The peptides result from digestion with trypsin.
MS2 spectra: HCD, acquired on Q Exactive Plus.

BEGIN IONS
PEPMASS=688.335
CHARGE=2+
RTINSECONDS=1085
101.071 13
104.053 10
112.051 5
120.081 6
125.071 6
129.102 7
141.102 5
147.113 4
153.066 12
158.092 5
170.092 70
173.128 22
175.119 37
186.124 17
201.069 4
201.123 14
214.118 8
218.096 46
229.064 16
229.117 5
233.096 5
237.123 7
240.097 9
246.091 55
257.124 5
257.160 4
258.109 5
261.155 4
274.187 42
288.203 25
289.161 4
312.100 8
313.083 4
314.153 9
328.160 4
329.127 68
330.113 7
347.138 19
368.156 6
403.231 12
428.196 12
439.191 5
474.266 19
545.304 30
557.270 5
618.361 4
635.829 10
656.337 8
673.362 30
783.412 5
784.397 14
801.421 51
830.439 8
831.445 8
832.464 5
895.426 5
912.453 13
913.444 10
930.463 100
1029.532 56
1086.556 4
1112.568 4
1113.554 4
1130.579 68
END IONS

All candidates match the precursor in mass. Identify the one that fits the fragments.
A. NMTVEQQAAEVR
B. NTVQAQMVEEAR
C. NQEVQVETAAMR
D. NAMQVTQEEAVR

The peptide is NMTVEQQAAEVR (A).

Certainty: confident, 99%
Peak assignments: imm Q at 101.071; imm M at 104.053; y1-NH3 at 158.092; internal TV-CO at 173.128; y1 at 175.119; internal TV at 201.123; a2 at 218.096; b2-NH3 at 229.064; internal VE at 229.117; internal MT at 233.096; internal EQ-H2O at 240.097; b2 at 246.091; internal QQ at 257.124; y2-NH3 at 257.160; internal EQ at 258.109; y2 at 274.187; internal QQA at 328.160; b3-H2O at 329.127; b3-NH3 at 330.113; b3 at 347.138; y3 at 403.231; b4-H2O at 428.196; y4 at 474.266; y5 at 545.304; y6-NH3 at 656.337; y6 at 673.362; y7-H2O at 783.412; y7-NH3 at 784.397; y7 at 801.421; y8-H2O at 912.453; y8-NH3 at 913.444; y8 at 930.463; y9 at 1029.532; y10-H2O at 1112.568; y10-NH3 at 1113.554; y10 at 1130.579